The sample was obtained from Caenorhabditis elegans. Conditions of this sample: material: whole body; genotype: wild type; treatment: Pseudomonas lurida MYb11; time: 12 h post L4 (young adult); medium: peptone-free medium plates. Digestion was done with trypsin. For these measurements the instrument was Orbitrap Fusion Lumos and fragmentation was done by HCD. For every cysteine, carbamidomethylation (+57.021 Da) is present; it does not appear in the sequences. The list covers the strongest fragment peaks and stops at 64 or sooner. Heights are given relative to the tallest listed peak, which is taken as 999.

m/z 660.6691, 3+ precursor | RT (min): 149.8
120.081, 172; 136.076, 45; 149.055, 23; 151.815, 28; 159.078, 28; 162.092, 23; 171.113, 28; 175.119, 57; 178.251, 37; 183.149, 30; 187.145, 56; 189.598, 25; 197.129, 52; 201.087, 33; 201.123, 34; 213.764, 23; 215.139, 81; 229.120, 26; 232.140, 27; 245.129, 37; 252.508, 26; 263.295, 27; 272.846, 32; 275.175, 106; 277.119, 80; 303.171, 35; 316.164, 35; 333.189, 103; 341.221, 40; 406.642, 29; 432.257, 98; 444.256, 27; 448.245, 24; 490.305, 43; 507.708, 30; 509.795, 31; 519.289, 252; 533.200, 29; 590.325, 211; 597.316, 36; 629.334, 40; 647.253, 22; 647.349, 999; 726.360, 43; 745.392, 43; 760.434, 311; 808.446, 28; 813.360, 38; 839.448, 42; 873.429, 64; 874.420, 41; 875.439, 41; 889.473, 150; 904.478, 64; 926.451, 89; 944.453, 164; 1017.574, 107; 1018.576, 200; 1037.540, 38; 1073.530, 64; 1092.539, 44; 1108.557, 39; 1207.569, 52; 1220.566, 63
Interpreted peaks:
ion	m/z
y1	175.119
y2	232.140
y3	333.189
y4	432.257
y5	519.289
y6	590.325
y7	647.349
y8	760.434
y9	889.473
b2	215.139
b8	873.429
b9	944.453
b11	1220.566
y3-NH3	316.164
y7-H2O	629.334
y17-H2O 2+	874.420
b2-H2O	197.129
b6-H2O	597.316
b7-H2O	726.360
b9-H2O	926.451
b10-H2O	1073.530
a2	187.145
internal AS	159.078
internal IG	171.113
internal AE	201.087
internal VT	201.123
internal LD	229.120
internal FE	277.119
F immonium	120.081
Proposed peptide: LTLDTAEEAFEIGASVTGR
Match probability: 0.99
Calculated mass: 1978.9848 Da | Precursor mass error: +0.4 ppm | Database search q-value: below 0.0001